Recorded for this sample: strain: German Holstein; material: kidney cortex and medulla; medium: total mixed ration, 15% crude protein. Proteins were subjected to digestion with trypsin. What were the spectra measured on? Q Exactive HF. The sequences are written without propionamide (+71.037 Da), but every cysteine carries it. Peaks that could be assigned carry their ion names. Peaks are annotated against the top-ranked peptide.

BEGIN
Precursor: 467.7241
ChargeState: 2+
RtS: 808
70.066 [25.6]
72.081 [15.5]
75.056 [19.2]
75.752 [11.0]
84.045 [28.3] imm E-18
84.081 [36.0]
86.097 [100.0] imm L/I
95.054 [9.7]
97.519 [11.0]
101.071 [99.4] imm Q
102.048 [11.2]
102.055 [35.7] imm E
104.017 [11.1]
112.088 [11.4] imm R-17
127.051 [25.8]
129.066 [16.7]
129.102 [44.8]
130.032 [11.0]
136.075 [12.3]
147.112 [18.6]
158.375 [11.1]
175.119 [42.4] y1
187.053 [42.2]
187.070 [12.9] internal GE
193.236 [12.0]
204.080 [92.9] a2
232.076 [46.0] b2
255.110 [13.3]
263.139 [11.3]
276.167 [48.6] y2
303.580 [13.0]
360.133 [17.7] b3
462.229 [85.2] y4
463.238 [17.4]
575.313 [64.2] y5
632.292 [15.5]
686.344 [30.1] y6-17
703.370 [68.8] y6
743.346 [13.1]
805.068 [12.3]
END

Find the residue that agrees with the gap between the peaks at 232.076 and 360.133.
Spacing 128.057 -> glutamine (Q), residue mass 128.059.

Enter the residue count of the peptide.
Residue count: 8.

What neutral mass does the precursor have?
933.434 Da = 2 × (m/z − 1.00728).

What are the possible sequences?
GCQLGETR
Reliability: very high, 99%

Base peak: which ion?
The signal at m/z 86.097 is annotated imm L/I: the immonium ion of leucine or isoleucine.

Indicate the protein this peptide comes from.
Insulin-like growth factor-binding protein 7 (IGFBP7, F1MPP2), residues 47 to 54.